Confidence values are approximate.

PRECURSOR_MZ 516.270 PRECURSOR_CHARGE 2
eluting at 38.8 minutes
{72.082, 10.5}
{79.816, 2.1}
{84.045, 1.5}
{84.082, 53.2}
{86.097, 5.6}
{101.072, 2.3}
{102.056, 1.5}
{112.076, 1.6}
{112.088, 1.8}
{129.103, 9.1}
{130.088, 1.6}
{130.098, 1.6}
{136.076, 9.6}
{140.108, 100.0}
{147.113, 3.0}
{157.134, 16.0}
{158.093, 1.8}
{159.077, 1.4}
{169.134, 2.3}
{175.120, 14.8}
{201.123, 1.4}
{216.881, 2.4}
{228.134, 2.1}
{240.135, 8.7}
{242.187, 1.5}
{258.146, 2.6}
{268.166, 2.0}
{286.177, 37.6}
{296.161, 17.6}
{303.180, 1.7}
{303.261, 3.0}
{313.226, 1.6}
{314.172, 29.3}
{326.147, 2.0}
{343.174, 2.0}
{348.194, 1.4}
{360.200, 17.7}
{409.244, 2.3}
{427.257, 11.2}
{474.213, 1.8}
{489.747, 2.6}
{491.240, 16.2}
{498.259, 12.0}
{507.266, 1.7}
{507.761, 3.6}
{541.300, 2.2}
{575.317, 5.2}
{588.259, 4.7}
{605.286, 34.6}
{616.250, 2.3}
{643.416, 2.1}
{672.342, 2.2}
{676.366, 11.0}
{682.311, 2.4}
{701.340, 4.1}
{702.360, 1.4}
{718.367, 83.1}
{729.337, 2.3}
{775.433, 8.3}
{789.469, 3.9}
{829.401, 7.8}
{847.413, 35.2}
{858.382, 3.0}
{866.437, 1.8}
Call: K[Propionyl]ELNMGQR (65%); alternatively [Propionyl]-KELNMGQR (25%)
From protein: Medium-chain specific acyl-CoA dehydrogenase, mitochondrial (ACADM, P11310)
Precursor neutral mass: 1030.525 Da
Peak annotations (first sequence):
{72.082, 10.5} [unknown]
{79.816, 2.1} [unknown]
{84.045, 1.5} [immonium E-H2O]
{84.082, 53.2} [unknown]
{86.097, 5.6} [immonium L/I]
{101.072, 2.3} [immonium Q]
{102.056, 1.5} [immonium E]
{112.076, 1.6} [unknown]
{112.088, 1.8} [immonium R-NH3]
{129.103, 9.1} [unknown]
{130.088, 1.6} [unknown]
{130.098, 1.6} [unknown]
{136.076, 9.6} [unknown]
{140.108, 100.0} [unknown]
{147.113, 3.0} [unknown]
{157.134, 16.0} [a1]
{158.093, 1.8} [y1-NH3]
{159.077, 1.4} [unknown]
{169.134, 2.3} [unknown]
{175.120, 14.8} [y1]
{201.123, 1.4} [unknown]
{216.881, 2.4} [unknown]
{228.134, 2.1} [internal LN]
{240.135, 8.7} [unknown]
{242.187, 1.5} [unknown]
{258.146, 2.6} [unknown]
{268.166, 2.0} [unknown]
{286.177, 37.6} [a2]
{296.161, 17.6} [b2-H2O]
{303.180, 1.7} [y2]
{303.261, 3.0} [unknown]
{313.226, 1.6} [unknown]
{314.172, 29.3} [b2]
{326.147, 2.0} [unknown]
{343.174, 2.0} [y3-NH3]
{348.194, 1.4} [unknown]
{360.200, 17.7} [y3]
{409.244, 2.3} [b3-H2O]
{427.257, 11.2} [b3]
{474.213, 1.8} [y4-NH3]
{489.747, 2.6} [unknown]
{491.240, 16.2} [y4]
{498.259, 12.0} [unknown]
{507.266, 1.7} [prec-H2O++]
{507.761, 3.6} [prec-NH3++]
{541.300, 2.2} [b4]
{575.317, 5.2} [unknown]
{588.259, 4.7} [y5-NH3]
{605.286, 34.6} [y5]
{616.250, 2.3} [unknown]
{643.416, 2.1} [unknown]
{672.342, 2.2} [b5]
{676.366, 11.0} [unknown]
{682.311, 2.4} [unknown]
{701.340, 4.1} [y6-NH3]
{702.360, 1.4} [unknown]
{718.367, 83.1} [y6]
{729.337, 2.3} [unknown]
{775.433, 8.3} [unknown]
{789.469, 3.9} [unknown]
{829.401, 7.8} [y7-H2O]
{847.413, 35.2} [y7]
{858.382, 3.0} [unknown]
{866.437, 1.8} [unknown]

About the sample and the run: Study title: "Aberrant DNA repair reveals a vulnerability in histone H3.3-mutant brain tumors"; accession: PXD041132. Sample species: Homo sapiens. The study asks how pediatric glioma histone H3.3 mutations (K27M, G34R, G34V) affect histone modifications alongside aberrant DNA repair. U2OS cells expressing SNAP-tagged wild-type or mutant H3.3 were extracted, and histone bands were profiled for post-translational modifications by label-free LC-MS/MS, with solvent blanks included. Recorded for this sample: strain: U2OS; material: cells (histone gel bands from total extract). Digestion: trypsin. The mass spectrometer used was Q Exactive HF, with HCD as the fragmentation method.